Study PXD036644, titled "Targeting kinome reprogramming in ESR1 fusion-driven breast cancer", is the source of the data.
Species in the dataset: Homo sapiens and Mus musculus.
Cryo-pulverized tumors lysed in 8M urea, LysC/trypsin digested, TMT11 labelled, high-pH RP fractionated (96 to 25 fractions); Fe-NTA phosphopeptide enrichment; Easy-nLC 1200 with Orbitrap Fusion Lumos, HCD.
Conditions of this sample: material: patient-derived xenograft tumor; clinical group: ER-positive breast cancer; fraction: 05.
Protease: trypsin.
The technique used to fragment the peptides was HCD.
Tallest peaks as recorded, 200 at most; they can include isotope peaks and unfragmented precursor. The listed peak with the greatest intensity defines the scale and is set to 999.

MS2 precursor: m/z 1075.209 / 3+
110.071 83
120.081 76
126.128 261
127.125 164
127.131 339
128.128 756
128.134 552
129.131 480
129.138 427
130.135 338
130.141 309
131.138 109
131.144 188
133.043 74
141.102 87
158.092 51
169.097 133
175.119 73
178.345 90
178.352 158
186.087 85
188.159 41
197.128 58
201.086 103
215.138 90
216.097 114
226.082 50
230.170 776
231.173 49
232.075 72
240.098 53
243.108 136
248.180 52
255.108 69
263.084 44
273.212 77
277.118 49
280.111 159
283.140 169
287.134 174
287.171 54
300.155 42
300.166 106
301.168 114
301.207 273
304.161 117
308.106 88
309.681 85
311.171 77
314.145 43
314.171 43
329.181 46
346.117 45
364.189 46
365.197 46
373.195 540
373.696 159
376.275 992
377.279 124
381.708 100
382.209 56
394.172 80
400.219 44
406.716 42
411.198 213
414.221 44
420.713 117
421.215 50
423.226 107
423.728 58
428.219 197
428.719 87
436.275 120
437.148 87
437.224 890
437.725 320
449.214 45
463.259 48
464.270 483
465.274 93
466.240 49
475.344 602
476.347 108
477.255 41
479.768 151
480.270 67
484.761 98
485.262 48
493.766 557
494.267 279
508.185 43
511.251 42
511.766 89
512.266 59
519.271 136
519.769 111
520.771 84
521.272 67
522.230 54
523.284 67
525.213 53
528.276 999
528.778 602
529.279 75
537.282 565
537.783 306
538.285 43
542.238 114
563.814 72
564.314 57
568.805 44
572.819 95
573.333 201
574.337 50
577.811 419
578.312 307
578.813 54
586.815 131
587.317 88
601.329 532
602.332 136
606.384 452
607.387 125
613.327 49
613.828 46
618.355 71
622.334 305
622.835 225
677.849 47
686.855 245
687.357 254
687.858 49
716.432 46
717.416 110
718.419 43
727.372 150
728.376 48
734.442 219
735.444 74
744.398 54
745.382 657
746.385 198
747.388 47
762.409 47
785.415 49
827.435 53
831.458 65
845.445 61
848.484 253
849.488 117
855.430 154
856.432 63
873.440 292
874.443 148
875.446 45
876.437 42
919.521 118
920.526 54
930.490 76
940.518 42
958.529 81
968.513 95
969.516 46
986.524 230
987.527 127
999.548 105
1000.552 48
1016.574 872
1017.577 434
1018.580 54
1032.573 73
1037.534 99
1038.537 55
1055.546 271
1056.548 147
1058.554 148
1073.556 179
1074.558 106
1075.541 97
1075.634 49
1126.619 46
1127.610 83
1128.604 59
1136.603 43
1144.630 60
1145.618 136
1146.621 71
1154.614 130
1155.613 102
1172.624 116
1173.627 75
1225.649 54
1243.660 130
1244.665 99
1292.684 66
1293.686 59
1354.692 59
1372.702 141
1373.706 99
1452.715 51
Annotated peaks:
| m/z | ion |
|---|---|
| 110.071 | H immonium |
| 120.081 | F immonium |
| 126.128 | reporter ion |
| 127.125 | reporter ion |
| 127.131 | reporter ion |
| 128.128 | reporter ion |
| 128.134 | reporter ion |
| 129.131 | reporter ion |
| 129.138 | reporter ion |
| 130.135 | reporter ion |
| 130.141 | reporter ion |
| 131.138 | reporter ion |
| 131.144 | reporter ion |
| 133.043 | C(cam) immonium |
| 141.102 | internal PA-28 |
| 158.092 | internal NA-28 |
| 169.097 | internal PA |
| 186.087 | internal NA |
| 197.128 | internal LT-18 |
| 201.086 | internal AE |
| 215.138 | internal LT |
| 216.097 | internal TN |
| 230.170 | intact tag |
| 231.173 | intact tag M+1 |
| 232.075 | internal AC[Carbamidomethyl] |
| 243.108 | internal NQ |
| 273.212 | a1 |
| 277.118 | internal FE |
| 280.111 | internal C[Carbamidomethyl]F-28 |
| 283.140 | internal PAN |
| 287.134 | internal TNA |
| 300.155 | internal VAE |
| 301.168 | b3^2 |
| 301.207 | b1 |
| 308.106 | internal C[Carbamidomethyl]F |
| 311.171 | internal ITN-18 |
| 314.145 | internal ANQ |
| 314.171 | internal AEI |
| 329.181 | internal ITN |
| 346.117 | internal NAC[Carbamidomethyl] |
| 376.275 | y1 |
| 377.279 | y1 M+1 |
| 400.219 | internal ITNA |
| 411.198 | internal PANQ |
| 436.275 | a2 |
| 437.148 | internal C[Carbamidomethyl]FE |
| 464.270 | b2 |
| 465.274 | b2 M+1 |
| 475.344 | y2 |
| 476.347 | y2 M+1 |
| 508.185 | internal AC[Carbamidomethyl]FE |
| 528.276 | b7-18^2 |
| 528.778 | b7-18^2 M+1 |
| 529.279 | b7-18^2 M+2 |
| 537.282 | b7^2 |
| 537.783 | b7^2 M+1 |
| 538.285 | b7^2 M+2 |
| 542.238 | internal PANQM |
| 573.333 | a3 |
| 574.337 | a3 M+1 |
| 577.811 | b8-18^2 |
| 578.312 | b8-18^2 M+1 |
| 578.813 | b8-18^2 M+2 |
| 586.815 | b8^2 |
| 587.317 | b8^2 M+1 |
| 601.329 | b3 |
| 602.332 | b3 M+1 |
| 606.384 | y3 |
| 607.387 | y3 M+1 |
| 613.327 | b9-18^2 |
| 613.828 | b9-18^2 M+1 |
| 622.334 | b9^2 |
| 622.835 | b9^2 M+1 |
| 677.849 | b10-18^2 |
| 686.855 | b10^2 |
| 687.357 | b10^2 M+1 |
| 687.858 | b10^2 M+2 |
| 716.432 | y4-18 |
| 717.416 | y4-17 |
| 718.419 | y4-17 M+1 |
| 734.442 | y4 |
| 735.444 | y4 M+1 |
| 831.458 | y5-17 |
| 848.484 | y5 |
| 849.488 | y5 M+1 |
| 919.521 | y6 |
| 920.526 | y6 M+1 |
| 999.548 | y7-17 |
| 1000.552 | y7-17 M+1 |
| 1016.574 | y7 |
| 1017.577 | y7 M+1 |
| 1018.580 | y7 M+2 |
| 1127.610 | y8-18 |
| 1128.604 | y8-18 M+1 |
| 1145.618 | y8 |
| 1146.621 | y8 M+1 |
| 1154.614 | b8-18 |
| 1155.613 | b8-18 M+1 |
| 1172.624 | b8 |
| 1173.627 | b8 M+1 |
| 1225.649 | b9-18 |
| 1243.660 | b9 |
| 1244.665 | b9 M+1 |
| 1292.684 | y9 |
| 1293.686 | y9 M+1 |
| 1354.692 | b10-18 |
| 1372.702 | b10 |
| 1373.706 | b10 M+1 |
| 1452.715 | y10 |
Plausible peptides:
1. [TMT6plex]-AYHEQ[Deamidated]LTVAEITNAC[Carbamidomethyl]FEPANQMVK[TMT6plex]	0.95
Elemental formula: C136[13C]8H225N33[15N]2O44S2 | Matched intensity: 66% | Cleavages seen: 17 of 23 | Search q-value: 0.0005 | Precursor neutral mass: 3222.605 Da | Residues whose order the peaks leave open: E4-T7, I11-A14